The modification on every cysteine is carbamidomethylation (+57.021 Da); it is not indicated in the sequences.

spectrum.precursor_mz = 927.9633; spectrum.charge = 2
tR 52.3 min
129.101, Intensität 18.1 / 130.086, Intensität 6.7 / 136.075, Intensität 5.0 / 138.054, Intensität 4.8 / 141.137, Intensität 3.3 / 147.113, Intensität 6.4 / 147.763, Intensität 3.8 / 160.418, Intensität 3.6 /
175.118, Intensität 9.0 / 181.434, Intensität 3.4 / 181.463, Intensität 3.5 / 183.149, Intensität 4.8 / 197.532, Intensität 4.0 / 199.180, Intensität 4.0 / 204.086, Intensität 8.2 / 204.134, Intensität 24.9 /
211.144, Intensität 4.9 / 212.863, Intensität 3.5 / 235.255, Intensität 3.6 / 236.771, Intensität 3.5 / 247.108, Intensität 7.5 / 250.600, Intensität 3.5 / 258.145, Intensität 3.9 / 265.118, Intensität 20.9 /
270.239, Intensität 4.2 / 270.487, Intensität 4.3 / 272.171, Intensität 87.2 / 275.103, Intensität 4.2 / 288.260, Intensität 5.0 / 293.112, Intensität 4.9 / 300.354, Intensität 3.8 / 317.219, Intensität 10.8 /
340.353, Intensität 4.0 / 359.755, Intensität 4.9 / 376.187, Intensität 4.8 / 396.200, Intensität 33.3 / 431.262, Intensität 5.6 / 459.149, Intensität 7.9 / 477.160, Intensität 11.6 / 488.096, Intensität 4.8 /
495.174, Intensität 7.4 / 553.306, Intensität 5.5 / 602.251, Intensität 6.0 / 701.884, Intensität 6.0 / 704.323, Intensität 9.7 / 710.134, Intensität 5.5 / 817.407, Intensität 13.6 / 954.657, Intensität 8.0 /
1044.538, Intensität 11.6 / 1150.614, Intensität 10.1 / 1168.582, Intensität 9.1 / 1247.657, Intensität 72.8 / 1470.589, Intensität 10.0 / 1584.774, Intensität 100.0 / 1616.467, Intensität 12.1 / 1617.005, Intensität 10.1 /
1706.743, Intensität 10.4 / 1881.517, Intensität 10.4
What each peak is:
147.113,y1
204.134,y2
317.219,y3
431.262,y4
1150.614,y10
1247.657,y11
293.112,b2
495.174,b4
129.101,y1-18
130.086,y1-17
275.103,b2-18
477.160,b4-18
704.323,b12-17^2
265.118,a2
136.075,imm(Y)
Interpretation: EYSDLPDKYEALNLGK
Probability correct: 90%
Chemical formula: C83H127N19O29 | Calculated mass: 1853.9047 Da | Precursor error: +4.0 ppm | Intensity explained: 32% | Bond coverage: 8 of 15 | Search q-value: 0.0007 | Neutral mass: 1853.912 Da | Residues the ladder does not order: E1-Y2, S3-D4, D7-L12

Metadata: The specimen is from Schistosoma mansoni. Recorded for this sample: material: esophageal fragment of adult worm; time: adult, 45 days after mouse infection. Protease: trypsin. Analysis was carried out on Q Exactive HF.